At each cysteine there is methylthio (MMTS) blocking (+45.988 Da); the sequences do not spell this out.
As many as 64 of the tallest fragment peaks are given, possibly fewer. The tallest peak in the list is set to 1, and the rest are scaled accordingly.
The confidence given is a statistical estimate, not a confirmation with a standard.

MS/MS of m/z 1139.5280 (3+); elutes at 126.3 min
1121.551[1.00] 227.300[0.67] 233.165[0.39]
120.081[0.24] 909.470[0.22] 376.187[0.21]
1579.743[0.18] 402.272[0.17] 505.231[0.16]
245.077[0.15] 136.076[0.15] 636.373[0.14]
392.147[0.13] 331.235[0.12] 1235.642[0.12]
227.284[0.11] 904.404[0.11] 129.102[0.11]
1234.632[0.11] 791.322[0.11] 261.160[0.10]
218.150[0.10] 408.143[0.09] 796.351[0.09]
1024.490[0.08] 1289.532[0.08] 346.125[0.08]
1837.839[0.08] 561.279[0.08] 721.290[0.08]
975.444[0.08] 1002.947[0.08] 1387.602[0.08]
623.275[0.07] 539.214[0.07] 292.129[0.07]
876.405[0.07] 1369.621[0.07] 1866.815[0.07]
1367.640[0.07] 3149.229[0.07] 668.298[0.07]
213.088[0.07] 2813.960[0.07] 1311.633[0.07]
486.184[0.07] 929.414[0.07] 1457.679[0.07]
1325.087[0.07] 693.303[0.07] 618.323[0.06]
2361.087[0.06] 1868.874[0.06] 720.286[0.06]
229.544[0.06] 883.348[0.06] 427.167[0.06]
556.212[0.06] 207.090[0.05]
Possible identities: {"LFDEYQIDYIIHGDDPCVLPDGTDAYALAK": "very strong"}
Formula: C154H226N34O50S2
Calculated monoisotopic mass: 3415.5628 Da
Precursor error: -0.2 ppm
Explained intensity: 63%
Bond coverage: 15 of 29
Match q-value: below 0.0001
Protein's organism: Arabidopsis thaliana
Precursor neutral mass: 3415.562 Da
Peak labels: 120.08 F immonium, 129.10 y1-H2O, 136.08 Y immonium, 213.09 internal DP, 218.15 y2, 233.17 a2, 245.08 internal DE, 261.16 b2, 292.13 internal YQ, 331.24 y3, 346.13 internal PCV, 376.19 b3, 392.15 internal FDE, 402.27 y4, 408.14 internal DEY, 486.18 internal PDGTD, 505.23 b4, 561.28 y11++, 636.37 y6, 668.30 b5, 796.35 b6, 909.47 y9, 1024.49 y10, 1121.55 y11, 1234.63 y12, 1235.64 y12 13C, 1325.09 b23-NH3++, 1579.74 y15, 1837.84 b15, 1866.82 y18

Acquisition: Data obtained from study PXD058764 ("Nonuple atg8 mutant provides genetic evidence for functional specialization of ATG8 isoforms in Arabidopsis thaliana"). The sample comes from Arabidopsis thaliana. The sample: strain: Col-0; material: seedlings, 7-day-old; extract: streptavidin pull-down of biotinylated proteins, on-bead trypsin digest. Protease for the digest: trypsin. Instrument: Orbitrap Exploris 480; fragmentation: HCD.